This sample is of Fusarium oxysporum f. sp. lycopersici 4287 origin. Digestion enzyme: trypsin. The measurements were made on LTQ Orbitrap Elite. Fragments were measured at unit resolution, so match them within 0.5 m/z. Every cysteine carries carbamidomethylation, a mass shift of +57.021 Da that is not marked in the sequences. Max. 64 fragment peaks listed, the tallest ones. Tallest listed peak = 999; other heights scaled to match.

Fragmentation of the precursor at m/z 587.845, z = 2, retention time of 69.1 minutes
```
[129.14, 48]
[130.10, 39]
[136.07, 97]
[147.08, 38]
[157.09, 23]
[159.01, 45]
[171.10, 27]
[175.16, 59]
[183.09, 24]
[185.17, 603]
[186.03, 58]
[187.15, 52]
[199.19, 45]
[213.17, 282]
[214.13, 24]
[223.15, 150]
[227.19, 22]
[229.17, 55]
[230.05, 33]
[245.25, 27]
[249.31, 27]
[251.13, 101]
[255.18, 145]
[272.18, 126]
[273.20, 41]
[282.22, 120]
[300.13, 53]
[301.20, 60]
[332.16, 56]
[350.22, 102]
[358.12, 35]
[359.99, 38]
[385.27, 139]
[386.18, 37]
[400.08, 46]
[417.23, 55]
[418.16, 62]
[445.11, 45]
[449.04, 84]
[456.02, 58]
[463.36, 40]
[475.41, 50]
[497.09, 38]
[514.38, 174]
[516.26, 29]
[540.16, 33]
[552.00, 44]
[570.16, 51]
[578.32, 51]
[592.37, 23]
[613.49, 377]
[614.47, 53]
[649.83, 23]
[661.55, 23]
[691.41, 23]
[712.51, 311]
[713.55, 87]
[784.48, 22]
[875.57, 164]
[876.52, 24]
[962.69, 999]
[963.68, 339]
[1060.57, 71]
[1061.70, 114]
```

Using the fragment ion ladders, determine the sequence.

Precursor neutral mass is 1173.675 Da (m/z 587.845, charge state 2+).

y series from the C-terminal end, starting value H2O + H+ (19.018):
y1 175.16: +156.14 = R
y3 385.27: +210.11 = maybe L/I + P; order not shown
y4 514.38: +129.11 = E
y5 613.49: +99.11 = V
y6 712.51: +99.02 = V
y7 875.57: +163.06 = Y
y8 962.69: +87.12 = S
y9 1061.70: +99.01 = V
From the last y ion to the whole peptide (MH+): 112.98 = L/I

For the b series, read from the N-terminus and start from a proton (1.007):
b2 213.17: +212.16 = maybe D + P, or L/I + V; order not shown
b3 300.13: +86.96 = S
b4 463.36: +163.23 = Y
b6 661.55: +198.19 = maybe P + T, or V + V; order not shown

Result: LVSYVVE{210.11}R, incomplete where a mass is shown. Each L may be isoleucine.

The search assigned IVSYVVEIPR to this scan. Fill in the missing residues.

The gap of 210.11 is IP, calculated 210.137.
Total: 1173.676 Da calculated, 1173.675 Da from the precursor.

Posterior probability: 99%
What each peak is: 136.07: immonium Y, 157.09: y1-H2O, 175.16: y1, 185.17: a2, 213.17: b2, 255.18: y2-NH3, 272.18: y2 or a3, 282.22: b3-H2O, 300.13: b3, 385.27: y3, 386.18: y3 iso1, 463.36: b4, 514.38: y4, 613.49: y5, 614.47: y5 iso1, 661.55: b6, 712.51: y6, 713.55: y6 iso1, 875.57: y7, 876.52: y7 iso1, 962.69: y8, 963.68: y8 iso1, 1061.70: y9